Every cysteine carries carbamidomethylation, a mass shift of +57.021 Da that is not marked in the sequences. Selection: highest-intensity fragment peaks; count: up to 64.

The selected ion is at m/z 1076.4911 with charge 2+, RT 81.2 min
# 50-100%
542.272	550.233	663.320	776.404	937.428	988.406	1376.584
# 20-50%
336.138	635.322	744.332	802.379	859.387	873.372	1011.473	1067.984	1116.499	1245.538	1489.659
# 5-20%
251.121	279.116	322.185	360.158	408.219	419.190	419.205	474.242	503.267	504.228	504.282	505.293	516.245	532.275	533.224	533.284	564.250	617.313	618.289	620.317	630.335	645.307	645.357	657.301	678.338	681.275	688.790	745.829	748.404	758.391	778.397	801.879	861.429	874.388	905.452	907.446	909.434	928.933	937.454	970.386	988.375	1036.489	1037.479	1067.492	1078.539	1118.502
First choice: MFGVDILMEKDESDGYFR
Confidence: 0.50
Also possible: MFGVDIIMEKDESDGYFR (confidence 0.50)
Annotated peaks (top candidate): 542.272 [y4] | 550.233 [b5] | 663.320 [b6] | 776.404 [b7] | 988.406 [y8] | 1376.584 [y11] | 937.428 [y16++] | 1116.499 [y9] | 873.372 [y7] | 336.138 [b3] | 635.322 [a6] | 859.387 [y14++] | 744.332 [y6] | 1245.538 [y10] | 802.379 [y13++ iso1] | 1067.984 [precursor-NH3++] | 1489.659 [y12] | 251.121 [a2] | 419.190 [int(FGVD)] | 758.391 [b7-H2O] | 801.879 [y13++] | 657.301 [y5] | 748.404 [a7] | 645.307 [b6-H2O] | 279.116 [b2] | 1067.492 [precursor-H2O++] | 907.446 [b8] | 322.185 [y2] | 688.790 [y11++] | 1036.489 [b9] | 970.386 [y8-H2O] | 928.933 [y16-NH3++]

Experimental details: In terms of species, the sample is from Adineta vaga. The sample: material: whole animal soluble protein extract. The protein sample was treated with trypsin for digestion. Measured on timsTOF Pro.